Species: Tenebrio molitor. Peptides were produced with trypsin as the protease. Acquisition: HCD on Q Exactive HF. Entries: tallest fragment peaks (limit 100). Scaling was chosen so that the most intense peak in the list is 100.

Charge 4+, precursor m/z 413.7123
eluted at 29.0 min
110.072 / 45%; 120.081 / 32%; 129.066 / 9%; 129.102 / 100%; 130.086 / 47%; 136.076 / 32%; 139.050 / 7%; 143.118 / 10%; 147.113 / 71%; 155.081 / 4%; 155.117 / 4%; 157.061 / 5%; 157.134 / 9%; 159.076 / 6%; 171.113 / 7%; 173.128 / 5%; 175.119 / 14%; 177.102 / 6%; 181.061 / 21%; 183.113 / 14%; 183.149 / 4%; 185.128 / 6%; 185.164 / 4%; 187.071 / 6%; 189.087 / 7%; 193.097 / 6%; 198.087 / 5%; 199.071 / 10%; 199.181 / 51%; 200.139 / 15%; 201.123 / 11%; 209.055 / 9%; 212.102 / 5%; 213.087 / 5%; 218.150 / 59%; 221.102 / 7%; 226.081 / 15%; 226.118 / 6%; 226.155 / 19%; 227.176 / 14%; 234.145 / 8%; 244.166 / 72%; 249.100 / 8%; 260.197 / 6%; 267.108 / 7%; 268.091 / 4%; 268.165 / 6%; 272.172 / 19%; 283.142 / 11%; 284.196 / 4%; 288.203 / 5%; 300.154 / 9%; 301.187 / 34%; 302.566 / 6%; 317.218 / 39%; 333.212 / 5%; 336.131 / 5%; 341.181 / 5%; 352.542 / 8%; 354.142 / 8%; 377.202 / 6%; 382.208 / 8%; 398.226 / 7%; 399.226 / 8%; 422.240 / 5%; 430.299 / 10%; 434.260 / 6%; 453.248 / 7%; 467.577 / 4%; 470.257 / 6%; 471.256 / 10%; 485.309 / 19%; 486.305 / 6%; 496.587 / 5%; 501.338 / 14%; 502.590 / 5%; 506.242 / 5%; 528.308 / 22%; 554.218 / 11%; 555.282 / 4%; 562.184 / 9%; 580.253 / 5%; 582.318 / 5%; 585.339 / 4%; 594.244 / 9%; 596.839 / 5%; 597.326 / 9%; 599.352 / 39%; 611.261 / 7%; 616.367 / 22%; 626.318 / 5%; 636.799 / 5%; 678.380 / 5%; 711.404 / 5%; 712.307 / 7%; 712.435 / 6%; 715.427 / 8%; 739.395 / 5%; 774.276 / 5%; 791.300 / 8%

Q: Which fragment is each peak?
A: 129.102 -> y1-H2O, 147.113 -> y1, 218.150 -> y2, 130.086 -> y1-NH3, 110.072 -> imm. H, 317.218 -> y3, 528.308 -> y10 2+, 616.367 -> y6, 226.081 -> b2-H2O, 200.139 -> y2-H2O, 501.338 -> y5, 201.123 -> y2-NH3, 430.299 -> y4, 300.154 -> internal-DAL, 399.226 -> internal-VDAL, 354.142 -> internal-SEH, 791.300 -> b7-H2O, 352.542 -> y10 3+, 715.427 -> y7, 398.226 -> y11 3+, 470.257 -> y13 3+, 626.318 -> internal-PDKVDA, 596.839 -> y11 2+, 336.131 -> internal-SEH-H2O, 341.181 -> internal-PDK, 284.196 -> internal-ALV

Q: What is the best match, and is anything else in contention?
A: ENSEHPDKVDALVAK (confidence 99%)

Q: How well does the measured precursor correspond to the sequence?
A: Calculated m/z 413.7126 implies an error of -0.7 ppm.

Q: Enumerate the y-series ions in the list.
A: y1, y2, y3, y4, y5, y6, y7, y10, y11 and y13.